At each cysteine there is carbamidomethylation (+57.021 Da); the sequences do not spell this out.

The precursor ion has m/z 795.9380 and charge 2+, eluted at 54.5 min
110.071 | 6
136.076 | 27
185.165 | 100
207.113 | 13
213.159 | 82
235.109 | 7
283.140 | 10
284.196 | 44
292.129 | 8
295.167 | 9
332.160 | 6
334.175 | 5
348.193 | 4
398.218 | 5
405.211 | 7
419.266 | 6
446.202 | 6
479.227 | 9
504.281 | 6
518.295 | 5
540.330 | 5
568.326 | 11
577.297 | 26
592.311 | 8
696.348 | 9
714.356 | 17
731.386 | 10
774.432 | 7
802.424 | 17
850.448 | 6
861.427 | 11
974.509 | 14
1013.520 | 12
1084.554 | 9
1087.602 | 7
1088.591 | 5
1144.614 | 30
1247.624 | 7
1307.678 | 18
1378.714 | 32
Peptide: VIAYGLLFHPNAYL (confidence 0.99)
Theoretical neutral mass: 1589.8606 Da; Mass error: +0.5 ppm; Bonds covered: 9 of 13; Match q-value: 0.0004; Observed mass: 1589.861 Da; Order taken from the database: V1-I2, P10-A12, Y13-L14
Assignments:
a2 185.165
b2 213.159
b3 284.196
y12 1378.714
y10 1144.614
imm. Y 136.076
y5 577.297
y11 1307.678
y6 714.356
y8 974.509
int. AY-CO 207.113
y7 861.427
int. PNA 283.140
y2 295.167
int. AYG 292.129
int. AY 235.109
int. IAYG 405.211
y9 1087.602
int. PNAY 446.202
b5 504.281
imm. H 110.071
y9 13C 1088.591
int. LFH 398.218
int. YGL 334.175
y3-H2O 348.193

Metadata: Recorded for this sample: run type: standard; material: synthetic tryptic peptide pool. Instrument = Orbitrap Fusion ETD; fragmentation = HCD. The peptides are synthetic standards.